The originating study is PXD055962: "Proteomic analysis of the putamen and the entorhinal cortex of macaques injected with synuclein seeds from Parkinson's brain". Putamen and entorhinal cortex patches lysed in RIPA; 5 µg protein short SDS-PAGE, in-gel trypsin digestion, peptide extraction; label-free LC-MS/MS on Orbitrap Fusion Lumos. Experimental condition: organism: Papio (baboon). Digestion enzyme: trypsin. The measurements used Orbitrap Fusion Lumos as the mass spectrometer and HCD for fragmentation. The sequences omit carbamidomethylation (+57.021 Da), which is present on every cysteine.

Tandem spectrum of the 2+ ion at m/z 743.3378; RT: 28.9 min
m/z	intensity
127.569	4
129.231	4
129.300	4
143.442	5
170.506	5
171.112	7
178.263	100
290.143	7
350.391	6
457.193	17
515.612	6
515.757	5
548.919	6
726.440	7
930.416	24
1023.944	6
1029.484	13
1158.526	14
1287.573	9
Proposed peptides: {"TPEEVSTPPEEDR": 0.90}
PTMs: none | Theoretical neutral mass: 1484.6631 Da | Precursor mass error: -1.4 ppm | Share of listed intensity explained: 37% | Bond coverage: 5 of 12 | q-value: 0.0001 | Protein: Ankyrin 2 (ANK2, A0A2I3MZ30) | Residues: 3805-3817 | Measured neutral mass: 1484.661 Da | Residues whose order the peaks leave open: T1-P2, S6-E11, D12-R13
Explained peaks:
- 290.143: y2
- 930.416: y8
- 1029.484: y9
- 1158.526: y10
- 1287.573: y11
- 457.193: b4
- 171.112: a2